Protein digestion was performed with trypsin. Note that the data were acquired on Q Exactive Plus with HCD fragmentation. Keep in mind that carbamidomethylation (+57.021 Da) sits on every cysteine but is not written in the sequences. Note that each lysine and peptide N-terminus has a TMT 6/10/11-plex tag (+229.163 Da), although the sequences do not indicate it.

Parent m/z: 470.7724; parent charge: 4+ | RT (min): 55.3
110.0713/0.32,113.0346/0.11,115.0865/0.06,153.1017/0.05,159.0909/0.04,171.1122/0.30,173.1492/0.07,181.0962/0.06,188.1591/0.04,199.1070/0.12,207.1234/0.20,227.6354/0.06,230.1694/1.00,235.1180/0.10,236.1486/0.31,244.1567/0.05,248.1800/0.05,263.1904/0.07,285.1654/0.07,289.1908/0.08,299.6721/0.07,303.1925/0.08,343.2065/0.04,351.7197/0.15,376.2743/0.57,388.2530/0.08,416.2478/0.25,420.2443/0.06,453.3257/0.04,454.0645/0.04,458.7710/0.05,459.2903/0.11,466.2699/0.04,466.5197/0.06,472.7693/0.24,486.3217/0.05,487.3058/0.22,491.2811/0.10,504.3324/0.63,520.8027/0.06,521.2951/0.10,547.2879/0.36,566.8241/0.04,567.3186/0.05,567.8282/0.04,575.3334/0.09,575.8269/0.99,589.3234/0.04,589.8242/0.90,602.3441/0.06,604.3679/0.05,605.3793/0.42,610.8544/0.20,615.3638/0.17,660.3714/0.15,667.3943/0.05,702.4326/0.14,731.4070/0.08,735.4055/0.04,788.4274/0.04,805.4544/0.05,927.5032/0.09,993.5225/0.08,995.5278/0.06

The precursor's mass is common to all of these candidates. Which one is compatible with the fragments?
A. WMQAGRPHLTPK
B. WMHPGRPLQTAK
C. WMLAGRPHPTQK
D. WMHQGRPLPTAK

The peptide is WMLAGRPHPTQK (C). Count the b and y ions that match: 4 for A, 4 for B, 18 for C and 4 for D.

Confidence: 99%
Fragment matches: {"230.1694": "whole tag", "589.8242": "b8++", "504.3324": "y2", "376.2743": "y1", "605.3793": "y3", "547.2879": "b2", "110.0713": "immonium H", "171.1122": "int PT-CO", "416.2478": "b1", "472.7693": "b6++", "487.3058": "y2-NH3", "207.1234": "int PH-CO", "610.8544": "y9++", "660.3714": "b3", "351.7197": "y4++", "702.4326": "y4", "199.1070": "int PT", "521.2951": "b7++", "235.1180": "int PH", "575.3334": "y8++", "927.5032": "b6-NH3", "303.1925": "y3++", "388.2530": "a1", "731.4070": "b4", "285.1654": "int AGR", "420.2443": "y5++", "181.0962": "int PT-H2O", "602.3441": "y9-NH3++", "466.5197": "prec-NH3++++", "244.1567": "y2-NH3++", "667.3943": "y10++", "486.3217": "y2-H2O", "788.4274": "b5", "159.0909": "immonium W", "466.2699": "prec-H2O++++", "566.8241": "y8-NH3++", "343.2065": "y4-NH3++"}